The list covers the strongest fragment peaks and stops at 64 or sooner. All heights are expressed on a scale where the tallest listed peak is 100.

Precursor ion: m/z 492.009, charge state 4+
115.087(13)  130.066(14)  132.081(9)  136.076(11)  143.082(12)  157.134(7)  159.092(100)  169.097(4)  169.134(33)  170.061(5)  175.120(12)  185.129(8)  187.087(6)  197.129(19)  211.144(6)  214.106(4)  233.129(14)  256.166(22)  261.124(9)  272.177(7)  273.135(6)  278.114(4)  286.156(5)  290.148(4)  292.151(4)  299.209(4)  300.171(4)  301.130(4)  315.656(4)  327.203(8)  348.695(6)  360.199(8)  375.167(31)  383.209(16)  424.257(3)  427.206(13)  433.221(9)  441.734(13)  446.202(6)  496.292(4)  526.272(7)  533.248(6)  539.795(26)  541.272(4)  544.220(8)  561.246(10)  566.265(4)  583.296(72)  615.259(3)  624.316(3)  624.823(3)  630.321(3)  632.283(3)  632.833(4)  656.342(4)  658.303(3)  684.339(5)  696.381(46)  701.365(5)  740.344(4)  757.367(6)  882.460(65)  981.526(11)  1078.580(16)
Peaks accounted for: 115.087 is a2, 136.076 is imm(Y), 143.082 is b2, 157.134 is internal-AL-CO, 159.092 is imm(W), 169.097 is internal-AP, 169.134 is internal-PV-CO, 175.120 is y1, 185.129 is internal-AL, 197.129 is internal-PV, 214.106 is y3^2, 233.129 is internal-PY-CO, 256.166 is b3, 261.124 is internal-PY, 272.177 is internal-WL-CO, 273.135 is internal-NW-CO, 278.114 is internal-YN, 286.156 is internal-VW, 290.148 is y2, 292.151 is y5^2, 299.209 is a4, 300.171 is internal-WL, 301.130 is internal-NW, 327.203 is b4, 348.695 is y6^2, 360.199 is y9^3, 375.167 is internal-PYN, 383.209 is internal-WPV, 424.257 is b5, 427.206 is y3, 433.221 is y7-NH3^2, 441.734 is y7^2, 446.202 is internal-APYN, 496.292 is internal-PVWL, 526.272 is y4, 539.795 is y9^2, 561.246 is internal-PYNW, 566.265 is y5-NH3, 583.296 is y5, 624.316 is y10-NH3^2, 624.823 is y10-NH3^2 13C, 632.833 is y10^2, 658.303 is internal-PYNWP, 684.339 is b7-NH3, 696.381 is y6, 701.365 is b7, 757.367 is internal-PYNWPV, 882.460 is y7, 981.526 is y8, 1078.580 is y9
Interpretation: AALAPYNWPVWLGVHDR - confident
Modified residues: none
Chemical formula: C94H133N25O22
Explained intensity: 90%
Bonds covered: 14 of 16
Protein: C-type lectin domain family 11 member A (CLEC11A, Q9Y240)
Residues: 229-245
Species: Homo sapiens
Precursor neutral mass: 1964.007 Da
Residues the ladder does not order: Y6-N7

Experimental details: Taxonomy: Homo sapiens. The protease used was trypsin. Fragmented by HCD.